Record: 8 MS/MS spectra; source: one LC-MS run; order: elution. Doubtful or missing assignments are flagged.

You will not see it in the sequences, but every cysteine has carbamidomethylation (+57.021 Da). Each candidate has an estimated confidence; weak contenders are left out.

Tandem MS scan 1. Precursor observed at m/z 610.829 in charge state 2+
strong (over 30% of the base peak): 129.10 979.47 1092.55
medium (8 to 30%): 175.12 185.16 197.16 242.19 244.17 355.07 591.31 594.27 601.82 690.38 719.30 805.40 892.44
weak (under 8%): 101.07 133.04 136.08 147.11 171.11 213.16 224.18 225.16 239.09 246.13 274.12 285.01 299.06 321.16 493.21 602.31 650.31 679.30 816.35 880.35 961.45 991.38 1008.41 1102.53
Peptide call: KLSSDVSSIER 0.99
Share of listed intensity explained: 51%
Fragment annotation:
  175.12 y1
  591.31 y5
  690.38 y6
  805.40 y7
  892.44 y8
  979.47 y9
  1092.55 y10
  242.19 b2
  961.45 y9-H2O
  224.18 b2-H2O
  225.16 b2-NH3
  601.82 precursor-H2O^2
  602.31 precursor-NH3^2

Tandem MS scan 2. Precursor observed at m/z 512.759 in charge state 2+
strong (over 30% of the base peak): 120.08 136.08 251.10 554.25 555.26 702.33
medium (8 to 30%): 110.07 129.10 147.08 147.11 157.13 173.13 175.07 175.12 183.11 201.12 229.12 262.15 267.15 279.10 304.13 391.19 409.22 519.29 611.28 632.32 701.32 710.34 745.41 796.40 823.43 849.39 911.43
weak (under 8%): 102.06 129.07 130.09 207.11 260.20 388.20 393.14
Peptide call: IDNYLQMK 0.80
Fragment annotation:
  147.11 y1
  519.29 y4
  796.40 y6
  911.43 y7
  229.12 b2
  129.10 y1-H2O
  130.09 y1-NH3
  388.20 y3-H2O
  201.12 a2
  136.08 Y immonium

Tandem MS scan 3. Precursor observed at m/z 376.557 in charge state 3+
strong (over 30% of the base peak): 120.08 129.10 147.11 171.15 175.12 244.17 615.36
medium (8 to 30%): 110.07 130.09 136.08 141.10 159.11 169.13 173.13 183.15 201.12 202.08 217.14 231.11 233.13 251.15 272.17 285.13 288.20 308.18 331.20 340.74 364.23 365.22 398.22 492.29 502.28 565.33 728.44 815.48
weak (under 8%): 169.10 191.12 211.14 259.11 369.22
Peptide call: VVNSIIHFAK 0.98
Share of listed intensity explained: 61%
Fragment annotation:
  147.11 y1
  365.22 y3
  502.28 y4
  615.36 y5
  308.18 y5^2
  728.44 y6
  815.48 y7
  129.10 y1-H2O
  130.09 y1-NH3
  201.12 y2-NH3
  171.15 a2
  202.08 NS internal
  251.15 IH internal
  285.13 HF internal
  364.23 IIH internal
  398.22 IHF internal
  110.07 H immonium
  120.08 F immonium

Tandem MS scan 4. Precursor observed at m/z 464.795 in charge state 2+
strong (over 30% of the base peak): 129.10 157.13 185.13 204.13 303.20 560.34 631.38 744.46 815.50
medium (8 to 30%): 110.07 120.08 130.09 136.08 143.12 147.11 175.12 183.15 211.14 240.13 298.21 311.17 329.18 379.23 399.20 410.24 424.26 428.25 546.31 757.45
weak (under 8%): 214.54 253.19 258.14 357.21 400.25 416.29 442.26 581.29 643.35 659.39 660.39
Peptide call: LAIAGSIVGK 0.50; else LALAGSIVGK 0.50
I/L variants: identical fragment masses.
Fragment annotation for the leading candidate:
  147.11 y1
  204.13 y2
  303.20 y3
  416.29 y4
  560.34 y6
  631.38 y7
  744.46 y8
  815.50 y9
  185.13 b2
  298.21 b3
  129.10 y1-H2O
  130.09 y1-NH3
  157.13 a2
  240.13 GSI-H2O internal
  258.14 GSI internal
  329.18 IAGS internal
  357.21 GSIV internal

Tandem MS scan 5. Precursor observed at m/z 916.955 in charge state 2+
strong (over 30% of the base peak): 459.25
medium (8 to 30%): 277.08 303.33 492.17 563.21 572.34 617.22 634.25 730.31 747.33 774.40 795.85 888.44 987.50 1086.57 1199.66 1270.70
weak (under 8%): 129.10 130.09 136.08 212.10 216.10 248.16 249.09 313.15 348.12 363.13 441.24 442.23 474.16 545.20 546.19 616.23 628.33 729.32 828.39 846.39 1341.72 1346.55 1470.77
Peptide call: not identified

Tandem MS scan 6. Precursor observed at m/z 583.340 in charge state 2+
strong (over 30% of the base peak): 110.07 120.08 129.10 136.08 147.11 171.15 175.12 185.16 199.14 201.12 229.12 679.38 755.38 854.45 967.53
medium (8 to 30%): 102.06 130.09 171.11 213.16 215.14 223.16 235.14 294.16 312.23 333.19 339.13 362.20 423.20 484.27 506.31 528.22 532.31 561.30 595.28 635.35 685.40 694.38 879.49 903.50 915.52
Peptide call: unidentified

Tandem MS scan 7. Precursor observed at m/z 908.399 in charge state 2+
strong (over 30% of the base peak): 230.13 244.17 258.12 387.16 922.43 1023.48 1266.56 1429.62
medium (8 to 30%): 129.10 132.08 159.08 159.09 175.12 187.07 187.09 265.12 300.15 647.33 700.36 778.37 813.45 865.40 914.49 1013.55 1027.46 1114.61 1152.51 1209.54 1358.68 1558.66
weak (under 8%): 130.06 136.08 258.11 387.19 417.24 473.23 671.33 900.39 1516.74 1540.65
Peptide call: no reliable match

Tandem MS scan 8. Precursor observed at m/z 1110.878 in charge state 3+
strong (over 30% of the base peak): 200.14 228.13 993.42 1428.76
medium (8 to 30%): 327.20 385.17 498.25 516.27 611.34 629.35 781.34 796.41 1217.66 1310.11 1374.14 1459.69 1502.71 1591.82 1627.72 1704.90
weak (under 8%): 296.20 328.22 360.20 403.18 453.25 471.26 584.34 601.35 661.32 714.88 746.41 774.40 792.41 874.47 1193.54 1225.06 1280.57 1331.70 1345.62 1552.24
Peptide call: unassigned

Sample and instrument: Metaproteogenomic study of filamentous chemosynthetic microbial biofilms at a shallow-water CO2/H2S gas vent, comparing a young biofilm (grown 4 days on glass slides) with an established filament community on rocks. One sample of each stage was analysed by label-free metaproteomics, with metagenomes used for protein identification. Proteins extracted in Laemmli buffer with DTT, sonication, 95 °C, then urea; SDS-PAGE in-gel tryptic digest; label-free nanoLC-MS/MS on C18 with Q Exactive HF, data-dependent top-20 HCD; X!Tandem search against metagenomes. Sample conditions: organism: microbial mat metagenome (Epsilon- and Gammaproteobacteria); material: filamentous microbial biofilm; setting: shallow-water marine gas vent, about 3 m depth; extract: total protein, Laemmli buffer and urea, in-gel trypsin digest; method: label-free nanoLC-MS/MS, C18, Q Exactive HF, data-dependent acquisition. Digestion was done with trypsin.